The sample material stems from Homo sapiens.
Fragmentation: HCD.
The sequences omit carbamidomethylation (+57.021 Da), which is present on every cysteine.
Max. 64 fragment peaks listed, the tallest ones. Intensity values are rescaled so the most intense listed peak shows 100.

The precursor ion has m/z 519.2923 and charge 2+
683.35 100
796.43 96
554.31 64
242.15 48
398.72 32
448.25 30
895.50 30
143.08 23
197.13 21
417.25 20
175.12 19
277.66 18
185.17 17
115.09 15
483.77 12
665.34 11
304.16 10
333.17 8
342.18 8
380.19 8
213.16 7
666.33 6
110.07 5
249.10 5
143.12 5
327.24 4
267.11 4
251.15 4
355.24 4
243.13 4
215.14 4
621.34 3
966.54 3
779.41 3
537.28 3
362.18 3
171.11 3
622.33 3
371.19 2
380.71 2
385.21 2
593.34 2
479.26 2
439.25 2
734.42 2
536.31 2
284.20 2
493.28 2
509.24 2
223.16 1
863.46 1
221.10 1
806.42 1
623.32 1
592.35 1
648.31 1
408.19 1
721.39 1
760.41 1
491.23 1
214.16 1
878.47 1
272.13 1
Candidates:
1. AAVIEHLER - confident, 99%
Calculated monoisotopic mass: 1036.5665 Da
Mass error: +3.4 ppm
Measured neutral mass: 1036.570 Da
Residues whose order the peaks leave open: none
Assignments:
* 175.12 = y1
* 304.16 = y2
* 417.25 = y3
* 554.31 = y4
* 277.66 = y4²⁺
* 683.35 = y5
* 342.18 = y5²⁺
* 796.43 = y6
* 398.72 = y6²⁺
* 895.50 = y7
* 448.25 = y7²⁺
* 966.54 = y8
* 483.77 = y8²⁺
* 143.08 = b2
* 242.15 = b3
* 355.24 = b4
* 621.34 = b6
* 734.42 = b7
* 863.46 = b8
* 537.28 = y4-NH3
* 665.34 = y5-H2O
* 333.17 = y5-H2O²⁺
* 779.41 = y6-NH3
* 878.47 = y7-NH3
* 439.25 = y7-H2O²⁺
* 115.09 = a2
* 214.16 = a3
* 327.24 = a4
* 593.34 = a6
* 143.12 = int. AV-CO
* 171.11 = int. AV
* 185.17 = int. VI-CO
* 213.16 = int. VI
* 215.14 = int. IE-CO
* 223.16 = int. HL-CO
* 243.13 = int. IE
* 249.10 = int. EH-H2O
* 251.15 = int. HL
* 267.11 = int. EH
* 284.20 = int. AVI
* 362.18 = int. IEH-H2O
* 380.19 = int. IEH
* 479.26 = int. VIEH
* 493.28 = int. IEHL
* 509.24 = int. EHLE
* 110.07 = imm. H